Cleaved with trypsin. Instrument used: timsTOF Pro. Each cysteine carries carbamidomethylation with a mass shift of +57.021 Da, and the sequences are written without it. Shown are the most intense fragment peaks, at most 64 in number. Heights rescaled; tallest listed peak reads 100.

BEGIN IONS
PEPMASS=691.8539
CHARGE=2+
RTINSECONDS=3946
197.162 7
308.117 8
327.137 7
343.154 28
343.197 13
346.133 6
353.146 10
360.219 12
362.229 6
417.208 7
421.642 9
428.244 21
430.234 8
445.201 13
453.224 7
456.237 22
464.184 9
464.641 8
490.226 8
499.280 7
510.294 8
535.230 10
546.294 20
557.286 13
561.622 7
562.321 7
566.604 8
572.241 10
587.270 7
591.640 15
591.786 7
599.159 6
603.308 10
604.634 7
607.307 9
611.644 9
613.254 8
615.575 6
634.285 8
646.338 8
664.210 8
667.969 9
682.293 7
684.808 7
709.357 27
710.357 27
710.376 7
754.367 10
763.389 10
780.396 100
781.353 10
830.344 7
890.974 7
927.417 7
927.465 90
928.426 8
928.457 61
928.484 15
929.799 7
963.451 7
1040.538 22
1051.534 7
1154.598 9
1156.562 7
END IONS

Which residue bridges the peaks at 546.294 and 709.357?
Taking the difference yields 163.063, in agreement with tyrosine (Y), residue mass 163.063.

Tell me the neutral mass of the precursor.
1381.693 Da. Working: subtract the proton mass 1.00728 from the m/z, then multiply by 2.

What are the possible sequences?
{"LDNLFAYWNVK": "very strong"}

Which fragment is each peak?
[(360.219, "y(3) +NVK"), (546.294, "y(4) +W"), (709.357, "y(5) +Y"), (780.396, "y(6) +A"), (927.465, "y(7) +F"), (1040.538, "y(8) +L"), (1154.598, "y(9) +N"), (343.154, "b(3) +LDN"), (456.237, "b(4) +L"), (603.308, "b(5) +F"), (343.197, "y(3)-NH3"), (428.244, "a(4)"), (464.184, "internal YWN"), (490.226, "internal DNLF")]

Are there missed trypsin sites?
It has none.

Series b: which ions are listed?
b3, b4 and b5.

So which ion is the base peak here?
The peak at m/z 780.396 is the ion y(6), which here means the last 6 residues (AYWNVK), charge 1+.

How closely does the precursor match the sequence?
The calculated m/z comes out at 691.8588, for an error of -7.1 ppm.